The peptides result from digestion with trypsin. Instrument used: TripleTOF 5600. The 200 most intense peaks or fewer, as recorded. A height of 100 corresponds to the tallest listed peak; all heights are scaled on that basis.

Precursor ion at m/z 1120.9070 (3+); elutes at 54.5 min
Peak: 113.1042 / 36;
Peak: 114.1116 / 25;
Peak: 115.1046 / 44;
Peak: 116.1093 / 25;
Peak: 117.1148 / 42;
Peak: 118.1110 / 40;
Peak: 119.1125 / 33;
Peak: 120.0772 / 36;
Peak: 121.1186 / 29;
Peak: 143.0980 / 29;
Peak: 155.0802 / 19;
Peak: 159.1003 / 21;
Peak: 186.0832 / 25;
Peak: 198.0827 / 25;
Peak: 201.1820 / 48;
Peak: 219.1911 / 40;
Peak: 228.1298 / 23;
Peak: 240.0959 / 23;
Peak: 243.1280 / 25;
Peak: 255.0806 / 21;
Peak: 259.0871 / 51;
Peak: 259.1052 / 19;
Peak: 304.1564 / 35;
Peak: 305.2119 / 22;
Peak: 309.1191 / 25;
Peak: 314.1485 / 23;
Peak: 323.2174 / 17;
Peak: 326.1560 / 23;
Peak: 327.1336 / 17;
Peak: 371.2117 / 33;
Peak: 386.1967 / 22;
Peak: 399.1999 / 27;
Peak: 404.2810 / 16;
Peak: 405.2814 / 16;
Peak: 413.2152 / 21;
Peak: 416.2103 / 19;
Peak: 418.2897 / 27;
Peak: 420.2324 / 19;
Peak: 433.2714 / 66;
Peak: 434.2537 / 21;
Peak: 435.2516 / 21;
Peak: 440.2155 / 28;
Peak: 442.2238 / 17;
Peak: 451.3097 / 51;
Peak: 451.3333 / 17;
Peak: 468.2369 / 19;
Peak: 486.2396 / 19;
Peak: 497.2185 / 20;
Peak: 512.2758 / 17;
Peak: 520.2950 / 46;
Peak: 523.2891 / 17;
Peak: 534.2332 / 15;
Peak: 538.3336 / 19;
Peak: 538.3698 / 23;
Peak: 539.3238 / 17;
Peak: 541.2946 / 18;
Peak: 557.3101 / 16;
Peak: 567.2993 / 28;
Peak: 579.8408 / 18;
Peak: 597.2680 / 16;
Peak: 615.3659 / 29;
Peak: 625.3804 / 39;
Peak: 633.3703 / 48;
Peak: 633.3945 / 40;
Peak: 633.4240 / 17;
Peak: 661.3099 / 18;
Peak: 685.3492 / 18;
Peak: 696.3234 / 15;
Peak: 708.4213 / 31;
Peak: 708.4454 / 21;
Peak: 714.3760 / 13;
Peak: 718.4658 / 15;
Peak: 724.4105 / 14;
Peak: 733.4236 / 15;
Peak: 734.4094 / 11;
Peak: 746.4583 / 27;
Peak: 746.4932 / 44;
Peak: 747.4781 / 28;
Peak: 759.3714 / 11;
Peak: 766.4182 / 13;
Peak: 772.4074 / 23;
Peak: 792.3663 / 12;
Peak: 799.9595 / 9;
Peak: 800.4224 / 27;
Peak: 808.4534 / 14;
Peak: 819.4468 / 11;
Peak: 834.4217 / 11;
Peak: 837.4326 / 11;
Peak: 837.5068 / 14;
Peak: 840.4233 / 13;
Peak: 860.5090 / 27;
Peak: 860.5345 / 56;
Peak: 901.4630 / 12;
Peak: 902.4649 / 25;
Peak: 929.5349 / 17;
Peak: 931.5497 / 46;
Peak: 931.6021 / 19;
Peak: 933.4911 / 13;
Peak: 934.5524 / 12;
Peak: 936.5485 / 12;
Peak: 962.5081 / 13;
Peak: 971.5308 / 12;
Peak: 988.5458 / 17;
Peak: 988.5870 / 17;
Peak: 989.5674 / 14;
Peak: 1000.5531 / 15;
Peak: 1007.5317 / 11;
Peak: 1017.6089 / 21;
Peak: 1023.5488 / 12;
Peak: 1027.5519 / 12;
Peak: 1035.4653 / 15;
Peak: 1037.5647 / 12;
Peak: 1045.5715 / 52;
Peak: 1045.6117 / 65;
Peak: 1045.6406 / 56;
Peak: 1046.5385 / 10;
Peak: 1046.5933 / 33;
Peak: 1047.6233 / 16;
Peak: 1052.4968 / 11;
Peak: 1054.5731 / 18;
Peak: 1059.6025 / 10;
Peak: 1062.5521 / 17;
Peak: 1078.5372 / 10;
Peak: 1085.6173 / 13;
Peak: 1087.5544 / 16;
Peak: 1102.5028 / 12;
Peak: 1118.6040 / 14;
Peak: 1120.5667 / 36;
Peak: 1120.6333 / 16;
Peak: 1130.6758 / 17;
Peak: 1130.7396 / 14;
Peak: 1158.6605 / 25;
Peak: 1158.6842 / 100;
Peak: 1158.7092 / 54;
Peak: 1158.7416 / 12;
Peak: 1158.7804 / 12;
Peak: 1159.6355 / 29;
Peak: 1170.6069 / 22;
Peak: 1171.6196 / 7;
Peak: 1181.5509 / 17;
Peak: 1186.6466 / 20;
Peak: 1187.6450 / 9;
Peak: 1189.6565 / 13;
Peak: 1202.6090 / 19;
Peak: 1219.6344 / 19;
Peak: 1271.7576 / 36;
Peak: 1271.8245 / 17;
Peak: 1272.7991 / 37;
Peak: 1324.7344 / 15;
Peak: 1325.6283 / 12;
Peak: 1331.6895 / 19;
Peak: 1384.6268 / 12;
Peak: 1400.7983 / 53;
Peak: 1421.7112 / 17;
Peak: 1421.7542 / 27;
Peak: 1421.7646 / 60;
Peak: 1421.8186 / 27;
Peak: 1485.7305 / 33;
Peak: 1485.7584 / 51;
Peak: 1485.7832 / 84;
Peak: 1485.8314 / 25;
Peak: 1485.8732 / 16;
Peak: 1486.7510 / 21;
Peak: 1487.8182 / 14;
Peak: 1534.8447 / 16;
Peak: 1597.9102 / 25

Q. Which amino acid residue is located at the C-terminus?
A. K, that is, lysine.

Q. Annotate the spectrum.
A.
reporter ion	113.1042
reporter ion	114.1116
reporter ion	115.1046
reporter ion	116.1093
reporter ion	117.1148
reporter ion	118.1110
reporter ion	119.1125
reporter ion	121.1186
intact tag	305.2119
internal PGPF	399.1999
a1	405.2814
b1	433.2714
y5-18^2	442.2238
y1	451.3097
b2	520.2950
b3-18	615.3659
y3	625.3804
b3	633.3945
y4-64	708.4213
b4	746.4583
y4	772.4074
b5	860.5090
y5	901.4630
b6	931.5497
b7-17	971.5308
b7	988.5870
b8	1045.6117
y7	1087.5544
a9	1130.6758
b9	1158.6842
b10	1271.7576
y9	1331.6895
b11	1400.7983
y11-64	1421.7542
y11	1485.7584
y12-64	1534.8447
b13-18	1597.9102

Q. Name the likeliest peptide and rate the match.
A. [+304.2054]-QSLINAGGIIEQSFLPGPFSVEM[+15.9949]SSK[+304.2054]
Confidence: confident
Also possible: none in contention